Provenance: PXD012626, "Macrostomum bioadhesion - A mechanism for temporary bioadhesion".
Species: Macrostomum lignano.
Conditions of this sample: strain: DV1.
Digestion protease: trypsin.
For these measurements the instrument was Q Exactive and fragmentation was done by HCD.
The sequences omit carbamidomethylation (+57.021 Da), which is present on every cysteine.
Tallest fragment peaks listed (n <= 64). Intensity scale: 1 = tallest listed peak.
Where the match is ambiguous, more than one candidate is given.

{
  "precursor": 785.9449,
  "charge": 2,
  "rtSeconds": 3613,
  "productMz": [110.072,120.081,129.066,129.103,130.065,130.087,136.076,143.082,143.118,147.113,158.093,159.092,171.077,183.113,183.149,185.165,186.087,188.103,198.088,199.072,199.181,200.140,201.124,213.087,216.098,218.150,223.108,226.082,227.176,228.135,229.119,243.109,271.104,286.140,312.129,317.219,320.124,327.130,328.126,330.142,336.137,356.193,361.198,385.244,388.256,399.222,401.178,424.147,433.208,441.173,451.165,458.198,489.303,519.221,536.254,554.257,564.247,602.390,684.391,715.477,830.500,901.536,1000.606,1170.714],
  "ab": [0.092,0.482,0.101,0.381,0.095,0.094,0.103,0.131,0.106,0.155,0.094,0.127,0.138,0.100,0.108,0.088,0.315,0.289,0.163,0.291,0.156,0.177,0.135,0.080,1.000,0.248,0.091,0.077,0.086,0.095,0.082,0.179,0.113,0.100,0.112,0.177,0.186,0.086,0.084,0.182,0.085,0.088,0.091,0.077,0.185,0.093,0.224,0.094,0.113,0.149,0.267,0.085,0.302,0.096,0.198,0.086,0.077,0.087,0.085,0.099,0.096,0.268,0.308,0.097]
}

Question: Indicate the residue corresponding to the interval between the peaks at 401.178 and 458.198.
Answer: The residue matching the gap of 57.020 is glycine (G), residue mass 57.021.

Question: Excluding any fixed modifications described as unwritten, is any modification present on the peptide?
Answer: The answer is no.

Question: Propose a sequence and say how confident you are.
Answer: NTNAGIVADLITAVAK (prob. 0.99)

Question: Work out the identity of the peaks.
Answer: internal AG 129.07 | y(1)-H2O 129.10 | y(1)-NH3 130.09 | y(1) 147.11 | internal NA-CO 158.09 | internal NA 186.09 | a(2) 188.10 | b(2)-H2O 198.09 | b(2)-NH3 199.07 | internal LI-CO 199.18 | y(2)-H2O 200.14 | y(2)-NH3 201.12 | b(2) 216.10 | y(2) 218.15 | internal LI 227.18 | internal DL 229.12 | internal NAG 243.11 | internal VAD 286.14 | b(3)-H2O 312.13 | y(3) 317.22 | b(3) 330.14 | internal NAGI 356.19 | internal ITAV 385.24 | y(4) 388.26 | internal IVAD 399.22 | b(4) 401.18 | b(5)-NH3 441.17 | b(5) 458.20 | y(5) 489.30 | b(6)-NH3 554.26 | y(6) 602.39 | y(7) 715.48 | y(8) 830.50 | y(9) 901.54 | y(10) 1000.61 | y(12) 1170.71